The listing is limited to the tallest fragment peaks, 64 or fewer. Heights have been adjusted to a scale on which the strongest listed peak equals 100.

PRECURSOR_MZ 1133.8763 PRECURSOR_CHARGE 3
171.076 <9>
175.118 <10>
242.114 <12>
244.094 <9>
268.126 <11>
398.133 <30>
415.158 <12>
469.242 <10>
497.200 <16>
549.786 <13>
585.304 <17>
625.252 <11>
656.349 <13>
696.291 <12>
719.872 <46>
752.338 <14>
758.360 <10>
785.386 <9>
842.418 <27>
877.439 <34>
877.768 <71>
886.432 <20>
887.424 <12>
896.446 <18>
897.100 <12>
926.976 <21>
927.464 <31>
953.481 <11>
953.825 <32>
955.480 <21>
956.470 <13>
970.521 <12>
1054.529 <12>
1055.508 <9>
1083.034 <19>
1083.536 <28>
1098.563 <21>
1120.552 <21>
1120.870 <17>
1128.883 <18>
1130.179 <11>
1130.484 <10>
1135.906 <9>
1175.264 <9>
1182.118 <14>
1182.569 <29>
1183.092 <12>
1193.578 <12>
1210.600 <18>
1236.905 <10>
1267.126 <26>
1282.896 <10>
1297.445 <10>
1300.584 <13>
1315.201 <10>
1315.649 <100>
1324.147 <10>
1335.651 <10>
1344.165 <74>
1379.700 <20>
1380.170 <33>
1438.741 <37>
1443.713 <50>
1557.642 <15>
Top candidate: GNDGAVGAAGPP(ox)GPTGPTGPP(ox)GFP(ox)GAVGAKGEAGPQGAR (70%)
Measured neutral mass: 3398.607 Da
Peak annotations: {"internal-P(ox)G": 171.076, "y1": 175.118, "internal-P(ox)GA": 242.114, "internal-DGA": 244.094, "b5-17": 398.133, "b5": 415.158, "internal-P(ox)GAVGA": 469.242, "b6-17": 497.200, "y12^2+": 549.786, "y6": 585.304, "b8-17": 625.252, "y7": 656.349, "b9-17": 696.291, "y16^2+": 719.872, "b10-18": 752.338, "y8": 785.386, "y9": 842.418, "y20^2+": 926.976, "y10-17": 953.481, "y21^2+": 955.480, "y10": 970.521, "y23^2+": 1054.529, "y24^2+": 1083.034, "y24^2+ iso1": 1083.536, "y12": 1098.563, "y27^2+": 1210.600, "y28^2+": 1267.126, "y29^2+": 1315.649, "y30-17^2+": 1335.651, "y30^2+": 1344.165, "y31^2+": 1379.700, "y16": 1438.741, "y33^2+": 1443.713}

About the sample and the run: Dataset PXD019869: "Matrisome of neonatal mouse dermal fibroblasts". The sample is from Mus musculus. Sample conditions: material: extracellular matrix deposited by neonatal dermal fibroblasts; genotype: wild type; extract: decellularized matrix, urea solubilized, deglycosylated, Lys-C/trypsin digest. Enzyme: trypsin. Which instrument? LTQ Orbitrap Velos.